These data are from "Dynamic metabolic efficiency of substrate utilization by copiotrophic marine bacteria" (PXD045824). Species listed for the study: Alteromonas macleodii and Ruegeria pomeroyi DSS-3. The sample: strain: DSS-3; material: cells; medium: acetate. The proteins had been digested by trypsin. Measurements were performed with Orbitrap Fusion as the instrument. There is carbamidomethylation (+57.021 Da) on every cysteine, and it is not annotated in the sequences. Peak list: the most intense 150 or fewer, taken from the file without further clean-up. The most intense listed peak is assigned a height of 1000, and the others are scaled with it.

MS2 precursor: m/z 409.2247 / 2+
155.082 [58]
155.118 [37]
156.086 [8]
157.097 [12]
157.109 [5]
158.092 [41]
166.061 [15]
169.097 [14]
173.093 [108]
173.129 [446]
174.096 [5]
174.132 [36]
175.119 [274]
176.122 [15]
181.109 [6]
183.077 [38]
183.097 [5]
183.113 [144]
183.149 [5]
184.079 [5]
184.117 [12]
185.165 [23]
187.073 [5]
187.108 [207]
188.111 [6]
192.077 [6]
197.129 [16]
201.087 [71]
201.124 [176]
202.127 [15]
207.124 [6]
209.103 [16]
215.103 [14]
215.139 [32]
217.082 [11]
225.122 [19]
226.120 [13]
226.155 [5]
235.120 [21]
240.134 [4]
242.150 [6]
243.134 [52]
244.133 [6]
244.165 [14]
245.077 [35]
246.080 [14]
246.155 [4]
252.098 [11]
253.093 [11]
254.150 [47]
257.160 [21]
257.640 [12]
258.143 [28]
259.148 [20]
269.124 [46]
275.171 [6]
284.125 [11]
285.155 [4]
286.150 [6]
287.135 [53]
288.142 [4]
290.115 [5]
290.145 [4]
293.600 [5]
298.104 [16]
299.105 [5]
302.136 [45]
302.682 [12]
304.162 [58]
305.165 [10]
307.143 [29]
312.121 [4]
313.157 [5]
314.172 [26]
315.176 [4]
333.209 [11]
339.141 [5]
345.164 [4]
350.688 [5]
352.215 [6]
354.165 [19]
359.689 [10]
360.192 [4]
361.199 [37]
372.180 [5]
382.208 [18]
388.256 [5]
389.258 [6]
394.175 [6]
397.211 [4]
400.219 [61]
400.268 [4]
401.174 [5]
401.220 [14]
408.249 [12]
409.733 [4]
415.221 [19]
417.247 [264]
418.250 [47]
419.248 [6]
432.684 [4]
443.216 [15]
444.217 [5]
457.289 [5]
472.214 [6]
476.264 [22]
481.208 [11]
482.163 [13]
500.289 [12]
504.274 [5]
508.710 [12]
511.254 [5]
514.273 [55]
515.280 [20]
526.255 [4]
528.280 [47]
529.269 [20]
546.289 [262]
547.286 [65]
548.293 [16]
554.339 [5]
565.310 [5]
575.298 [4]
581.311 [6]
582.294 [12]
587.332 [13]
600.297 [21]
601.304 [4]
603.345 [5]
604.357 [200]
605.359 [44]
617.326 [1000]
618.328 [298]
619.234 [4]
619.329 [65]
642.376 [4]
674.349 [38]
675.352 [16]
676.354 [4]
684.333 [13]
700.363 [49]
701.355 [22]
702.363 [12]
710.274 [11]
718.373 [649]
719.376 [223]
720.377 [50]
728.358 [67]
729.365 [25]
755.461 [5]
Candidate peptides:
* VTAELER: 99%
Modifications: none
Monoisotopic mass: 816.4341 Da
Precursor error: +0.9 ppm
Explained intensity: 74%
Cleavages seen: 6 of 6
Organism: Ruegeria pomeroyi
Residues the ladder does not order: none
Peak assignments: 617.326 -> y5, 718.373 -> y6, 173.129 -> a2, 618.328 -> y5 isotope, 175.119 -> y1, 417.247 -> y3, 546.289 -> y4, 719.376 -> y6 isotope, 201.124 -> b2, 183.113 -> b2-H2O, 173.093 -> int(TA), 201.087 -> int(AE), 619.329 -> y5 2nd isotope, 400.219 -> parent-H2O 2+, 155.082 -> int(TA-H2O), 304.162 -> y2, 287.135 -> y2-NH3, 243.134 -> int(EL), 720.377 -> y6 2nd isotope, 700.363 -> y6-H2O, 418.250 -> y3 isotope, 528.280 -> y4-H2O, 254.150 -> b3-H2O, 302.136 -> int(TAE), 158.092 -> y1-NH3, 183.077 -> int(AE-H2O), 174.132 -> a2 isotope, 215.139 -> int(EL-CO), 314.172 -> int(AEL), 600.297 -> y5-NH3, 415.221 -> int(TAEL), 225.122 -> int(EL-H2O), 202.127 -> b2 isotope, 176.122 -> y1 isotope, 443.216 -> int(AELE), 244.165 -> a3, 184.117 -> b2-H2O isotope, 284.125 -> int(TAE-H2O), 305.165 -> y2 isotope, 359.689 -> y6 2+, 156.086 -> int(TA-H2O) isotope, 286.150 -> y2-H2O, 157.109 -> y1-H2O, 444.217 -> int(AELE) isotope, 174.096 -> int(TA) isotope, 350.688 -> y6-H2O 2+, 315.176 -> int(AEL) isotope, 360.192 -> y6 2+ isotope, 601.304 -> y5-NH3 isotope